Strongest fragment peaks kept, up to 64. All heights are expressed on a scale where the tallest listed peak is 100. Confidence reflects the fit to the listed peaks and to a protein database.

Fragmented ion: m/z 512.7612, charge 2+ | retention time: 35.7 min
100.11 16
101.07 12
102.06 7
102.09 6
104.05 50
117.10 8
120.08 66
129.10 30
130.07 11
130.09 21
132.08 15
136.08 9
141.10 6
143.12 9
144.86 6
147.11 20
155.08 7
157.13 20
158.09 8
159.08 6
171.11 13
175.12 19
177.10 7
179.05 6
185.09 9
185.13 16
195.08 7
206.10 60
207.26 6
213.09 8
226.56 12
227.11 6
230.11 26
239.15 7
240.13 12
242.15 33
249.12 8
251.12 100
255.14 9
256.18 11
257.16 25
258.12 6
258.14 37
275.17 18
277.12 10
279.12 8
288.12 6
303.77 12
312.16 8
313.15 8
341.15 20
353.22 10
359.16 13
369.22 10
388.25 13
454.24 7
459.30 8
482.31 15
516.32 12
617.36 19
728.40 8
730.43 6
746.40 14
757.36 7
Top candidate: MFETGALQK, very high, 99%
Modified residues: none
Formula: C45H73N11O14S
Monoisotopic mass: 1023.5059 Da
Precursor error: +1.9 ppm
Intensity explained: 54%
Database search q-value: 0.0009
Protein match: Glutaredoxin-2, mitochondrial (Grx1, Q9VVT6)
Position in protein: 103-111
Observed mass: 1023.508 Da
Order taken from the database: M1-F2
Peak annotations:
101.07 → Q immonium
102.06 → E immonium
104.05 → M immonium
120.08 → F immonium
129.10 → y1-18
130.09 → y1-17
147.11 → y1
230.11 → internal TGA
242.15 → internal GAL
251.12 → a2
257.16 → y2-18
258.14 → y2-17
275.17 → y2
279.12 → b2
288.12 → internal ETG
359.16 → internal ETGA
388.25 → y3
459.30 → y4
516.32 → y5
617.36 → y6
728.40 → y7-18
746.40 → y7

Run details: Organism(s): Drosophila melanogaster. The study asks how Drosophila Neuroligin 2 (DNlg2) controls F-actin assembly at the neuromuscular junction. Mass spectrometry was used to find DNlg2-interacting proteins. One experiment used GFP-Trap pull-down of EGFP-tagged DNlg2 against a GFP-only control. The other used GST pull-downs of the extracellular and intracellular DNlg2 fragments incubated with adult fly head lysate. Sample details: extract: affinity pull-down. Digest: trypsin. Acquisition details: instrument Q Exactive, fragmentation HCD.